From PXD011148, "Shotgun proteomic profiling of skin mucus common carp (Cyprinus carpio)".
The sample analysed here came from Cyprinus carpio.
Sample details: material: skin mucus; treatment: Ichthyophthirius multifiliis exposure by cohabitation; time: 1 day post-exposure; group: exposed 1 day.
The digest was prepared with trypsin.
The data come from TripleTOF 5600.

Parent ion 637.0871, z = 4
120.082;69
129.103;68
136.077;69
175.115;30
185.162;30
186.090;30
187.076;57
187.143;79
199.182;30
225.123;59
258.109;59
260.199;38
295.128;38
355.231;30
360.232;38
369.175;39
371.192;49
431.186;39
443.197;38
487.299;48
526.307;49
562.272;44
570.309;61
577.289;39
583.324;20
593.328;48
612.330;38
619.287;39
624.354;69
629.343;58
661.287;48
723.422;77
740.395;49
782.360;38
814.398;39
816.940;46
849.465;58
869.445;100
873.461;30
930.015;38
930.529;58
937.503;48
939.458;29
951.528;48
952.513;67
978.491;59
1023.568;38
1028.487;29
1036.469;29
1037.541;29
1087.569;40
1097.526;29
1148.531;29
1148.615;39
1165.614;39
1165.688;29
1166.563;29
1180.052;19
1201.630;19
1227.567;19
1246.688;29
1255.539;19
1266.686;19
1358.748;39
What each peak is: 487.299 [y4], 624.354 [y5], 723.422 [y6], 951.528 [y8], 1165.614 [y10], 583.324 [y10²⁺], 1266.686 [y11], 1037.541 [b9], 1166.563 [b10], 1148.615 [y10-NH3], 225.123 [b2-NH3]
Potential peptides:
1) LQVEHTVTEEITDVDLVHAQLR: very likely
Formula: C110H181N31O38
Error: +0.4 ppm
Explained intensity: 17%
Bonds covered: 8 of 21
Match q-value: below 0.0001
Observed mass: 2544.319 Da
Order not fixed by the main ion series: L1-E9, D13-V14, D15-L16, A19-R22